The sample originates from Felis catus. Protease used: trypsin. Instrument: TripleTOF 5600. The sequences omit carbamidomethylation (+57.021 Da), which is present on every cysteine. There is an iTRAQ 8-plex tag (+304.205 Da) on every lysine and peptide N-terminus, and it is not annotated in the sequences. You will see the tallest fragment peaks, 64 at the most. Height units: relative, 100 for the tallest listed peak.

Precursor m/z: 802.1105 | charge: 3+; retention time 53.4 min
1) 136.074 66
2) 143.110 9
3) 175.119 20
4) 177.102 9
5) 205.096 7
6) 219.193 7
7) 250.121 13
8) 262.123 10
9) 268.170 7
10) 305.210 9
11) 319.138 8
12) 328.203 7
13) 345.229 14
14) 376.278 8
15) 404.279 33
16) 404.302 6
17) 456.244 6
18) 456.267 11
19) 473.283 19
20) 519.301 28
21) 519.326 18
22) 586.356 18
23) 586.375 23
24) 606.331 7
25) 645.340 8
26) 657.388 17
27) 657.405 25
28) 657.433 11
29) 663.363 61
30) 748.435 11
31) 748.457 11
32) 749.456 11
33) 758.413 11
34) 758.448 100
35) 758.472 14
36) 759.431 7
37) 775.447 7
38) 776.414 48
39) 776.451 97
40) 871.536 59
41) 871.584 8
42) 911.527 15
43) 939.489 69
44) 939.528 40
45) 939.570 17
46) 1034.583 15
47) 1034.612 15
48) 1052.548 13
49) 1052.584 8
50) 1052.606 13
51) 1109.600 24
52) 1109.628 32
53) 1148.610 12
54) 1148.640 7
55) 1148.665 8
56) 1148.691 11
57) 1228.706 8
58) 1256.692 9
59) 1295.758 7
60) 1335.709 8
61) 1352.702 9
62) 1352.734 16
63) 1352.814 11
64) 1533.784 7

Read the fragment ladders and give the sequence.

The precursor sits at m/z 802.1105 with charge 3+, so the neutral mass is 2403.310 Da.

Start at 19.018 (water plus a proton) and follow the y series from the C-terminus:
y1 175.119: +156.101 = R
y3 345.229: +170.110 = perhaps A + V, or G + L/I (order unknown)
y4 473.283: +128.054 = Q
y5 586.375: +113.092 = L/I
y6 657.405: +71.030 = A
y7 758.448: +101.043 = T
y8 871.536: +113.088 = L/I
y9 1034.612: +163.076 = Y
y10 1148.640: +114.028 = N
y12 1352.734: +204.094 = perhaps F + G (order unknown)
Last y ion to MH+: 1051.58 = a gap of unknown composition

Reading from the N-terminal end, the b series starts at a proton (1.007):
b1 404.279: +403.272 = V with the terminal +304.21
b2 519.301: +115.022 = D
b3 606.331: +87.030 = S
b4 663.363: +57.032 = G
b5 776.451: +113.088 = L/I
b7 1052.584: +276.133 = perhaps L/I + Y (order unknown)
b9 1256.692: +204.108 = perhaps F + G (order unknown)
b11 1533.784: +277.092 = perhaps N + Y (order unknown)

Partial sequence: VDSGL[276.133][204.108]NYLTALQ[170.110]R. Leu and Ile weigh the same, so both are written L.

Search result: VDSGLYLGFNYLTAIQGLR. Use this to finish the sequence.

Gap 276.133 -> YL (276.147)
Gap 204.108 -> GF (204.090)
Gap 170.110 -> GL (170.106)
The peptide's calculated mass is 2403.311 Da.

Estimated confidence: 0.99
Peaks accounted for:
136.074 → immonium Y
175.119 → y1
177.102 → int. GF-CO
205.096 → int. GF
305.210 → intact tag
319.138 → int. GFN
328.203 → y3-NH3
345.229 → y3
404.279 → b1
473.283 → y4
519.301 → b2
586.375 → y5
606.331 → b3
645.340 → b4-H2O
657.405 → y6
663.363 → b4
758.448 → y7
776.451 → b5
871.536 → y8
1034.583 → b7-H2O
1034.612 → y9
1052.584 → b7
1109.628 → b8
1148.640 → y10
1256.692 → b9
1335.709 → y12-NH3
1352.702 → b10-H2O
1352.734 → y12
1533.784 → b11